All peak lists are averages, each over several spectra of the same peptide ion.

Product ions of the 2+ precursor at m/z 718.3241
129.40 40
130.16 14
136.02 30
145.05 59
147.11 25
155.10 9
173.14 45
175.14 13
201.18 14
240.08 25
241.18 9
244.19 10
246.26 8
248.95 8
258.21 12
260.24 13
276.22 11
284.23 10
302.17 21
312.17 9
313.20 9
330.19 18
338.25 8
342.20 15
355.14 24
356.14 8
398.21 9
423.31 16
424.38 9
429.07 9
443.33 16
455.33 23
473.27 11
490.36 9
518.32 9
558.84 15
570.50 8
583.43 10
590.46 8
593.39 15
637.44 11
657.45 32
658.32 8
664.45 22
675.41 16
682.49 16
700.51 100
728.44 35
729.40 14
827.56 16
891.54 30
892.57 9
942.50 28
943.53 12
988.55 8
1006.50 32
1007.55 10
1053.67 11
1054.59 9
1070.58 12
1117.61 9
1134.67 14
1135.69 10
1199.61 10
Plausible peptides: {"TAEQDYASM[Oxidation]YLK": 0.99}
Stretches of unproven order: T1-A2, S8-M9
Assignments: 136.02 (imm(Y)) | 145.05 (a2) | 147.11 (y1) | 155.10 (b2-H2O) | 173.14 (b2) | 260.24 (y2) | 284.23 (b3-H2O) | 302.17 (b3) | 423.31 (y3) | 657.45 (y5) | 658.32 (y5 isotope) | 728.44 (y6) | 729.40 (y6 isotope) | 891.54 (y7) | 892.57 (y7 isotope) | 988.55 (y8-H2O) | 1006.50 (y8) | 1007.55 (y8 isotope) | 1134.67 (y9) | 1135.69 (y9 isotope)

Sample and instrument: This sample is of Zea mays origin. The peptide ions were fragmented by HCD. Fragment tolerance: 0.5 m/z.